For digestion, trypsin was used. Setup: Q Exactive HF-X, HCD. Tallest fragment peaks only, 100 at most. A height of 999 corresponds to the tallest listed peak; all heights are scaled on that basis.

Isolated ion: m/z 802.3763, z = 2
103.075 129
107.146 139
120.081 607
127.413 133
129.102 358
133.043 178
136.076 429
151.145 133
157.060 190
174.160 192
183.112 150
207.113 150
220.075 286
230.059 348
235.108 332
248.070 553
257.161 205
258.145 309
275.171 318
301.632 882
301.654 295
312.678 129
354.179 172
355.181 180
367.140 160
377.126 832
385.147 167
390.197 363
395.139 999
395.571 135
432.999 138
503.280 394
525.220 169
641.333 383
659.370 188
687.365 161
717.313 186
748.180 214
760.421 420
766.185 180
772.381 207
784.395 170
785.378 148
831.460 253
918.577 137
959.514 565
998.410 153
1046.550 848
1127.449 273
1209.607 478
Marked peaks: y2 (275.171); y3 (390.197); y4 (503.280); y6 (659.370); y7 (760.421); y8 (831.460); y10 (959.514); y11 (1046.550); y12 (1209.607); b2 (248.070); b3 (395.139); y1-H2O (129.102); y2-H2O (257.161); y2-NH3 (258.145); b2-H2O (230.059); b3-H2O (377.126); a1 (133.043); a2 (220.075); a3 (367.140); internal SF-CO (207.113); internal SF (235.108); imm F (120.081); imm Y (136.076)
Sequences that fit:
1. C[Carbamidomethyl]SFYSGAATGVIDQK [99%]
Mods: carbamidomethylation on C1 | Monoisotopic mass: 1602.7348 Da | Error: +2.0 ppm | Backbone bonds with an ion: 10 of 14 | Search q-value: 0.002 | Precursor neutral mass: 1602.738 Da